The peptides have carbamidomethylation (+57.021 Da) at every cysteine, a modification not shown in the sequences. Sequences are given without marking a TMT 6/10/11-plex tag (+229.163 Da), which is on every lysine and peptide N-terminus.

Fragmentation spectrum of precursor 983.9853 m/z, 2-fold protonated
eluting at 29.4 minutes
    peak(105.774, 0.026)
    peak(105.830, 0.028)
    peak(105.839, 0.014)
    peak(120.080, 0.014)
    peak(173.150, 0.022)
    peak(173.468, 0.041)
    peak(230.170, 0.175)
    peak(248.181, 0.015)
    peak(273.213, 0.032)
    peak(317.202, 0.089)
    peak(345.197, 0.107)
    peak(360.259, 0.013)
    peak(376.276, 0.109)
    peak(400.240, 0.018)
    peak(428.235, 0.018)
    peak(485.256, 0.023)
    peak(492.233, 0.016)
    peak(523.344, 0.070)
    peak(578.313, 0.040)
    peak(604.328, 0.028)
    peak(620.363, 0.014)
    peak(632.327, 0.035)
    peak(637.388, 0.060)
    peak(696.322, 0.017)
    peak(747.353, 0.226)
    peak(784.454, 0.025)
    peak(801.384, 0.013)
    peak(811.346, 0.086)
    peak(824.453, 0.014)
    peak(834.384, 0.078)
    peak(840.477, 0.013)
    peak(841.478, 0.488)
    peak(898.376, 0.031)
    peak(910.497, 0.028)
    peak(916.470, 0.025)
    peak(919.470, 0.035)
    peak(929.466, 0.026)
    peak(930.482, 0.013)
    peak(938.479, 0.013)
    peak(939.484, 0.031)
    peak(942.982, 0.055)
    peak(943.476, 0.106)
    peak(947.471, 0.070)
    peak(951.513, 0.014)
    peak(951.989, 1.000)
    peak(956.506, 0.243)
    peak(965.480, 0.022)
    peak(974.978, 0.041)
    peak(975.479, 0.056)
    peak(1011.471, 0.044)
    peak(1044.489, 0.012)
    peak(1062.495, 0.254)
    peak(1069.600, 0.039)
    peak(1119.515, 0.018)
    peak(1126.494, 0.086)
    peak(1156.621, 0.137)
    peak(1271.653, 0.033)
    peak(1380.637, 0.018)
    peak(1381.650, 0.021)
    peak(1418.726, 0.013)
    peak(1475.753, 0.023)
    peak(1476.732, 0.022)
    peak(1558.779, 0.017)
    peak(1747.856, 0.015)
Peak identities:
| m/z | ion |
|---|---|
| 376.28 | y1 |
| 523.34 | y2 |
| 637.39 | y3 |
| 784.45 | y4 |
| 841.48 | y5 |
| 956.51 | y6 |
| 1156.62 | y8 |
| 1271.65 | y9 |
| 1418.73 | y10 |
| 345.20 | b1 |
| 492.23 | b2 |
| 696.32 | b4 |
| 811.35 | b5 |
| 898.38 | b6 |
| 1011.47 | b7 |
| 1126.49 | b8 |
| 620.36 | y3-NH3 |
| 824.45 | y5-NH3 |
| 939.48 | y6-NH3 |
| 1558.78 | y12-CH4SO |
| 428.24 | b2-CH4SO |
| 485.26 | b3-CH4SO |
| 632.33 | b4-CH4SO |
| 747.35 | b5-CH4SO |
| 834.38 | b6-CH4SO |
| 947.47 | b7-CH4SO |
| 1062.50 | b8-CH4SO |
| 1119.52 | b9-CH4SO |
| 317.20 | a1 |
| 951.99 | precursor-CH4SO²⁺ |
| 974.98 | precursor-H2O²⁺ |
| 975.48 | precursor-NH3²⁺ |
| 120.08 | Imm-F |
| 230.17 | tag ion |
Best candidate: DM[Oxidation]GFDSIN[Deamidated]GFNFK
Match confidence: high
Alternatives: n/a
Modified residues: oxidation on M2 and deamidation on N8
Molecular formula: C83[13C]8H133N17[15N]2O27S
Precursor mass error: +0.6 ppm
Share of listed intensity explained: 83%
Bonds covered: 12 of 12
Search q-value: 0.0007
From protein: 1,3-beta-glucan synthase (CHLRE_13g574900v5, A0A2K3CZX6)
Location: 3057-3069

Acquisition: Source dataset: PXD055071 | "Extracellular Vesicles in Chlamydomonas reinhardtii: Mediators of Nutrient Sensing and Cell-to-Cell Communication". The sample originates from Chlamydomonas reinhardtii. The sample: material: extracellular vesicles from culture medium. Digestion enzyme: trypsin. Recorded with HCD fragmentation (instrument: Orbitrap Fusion).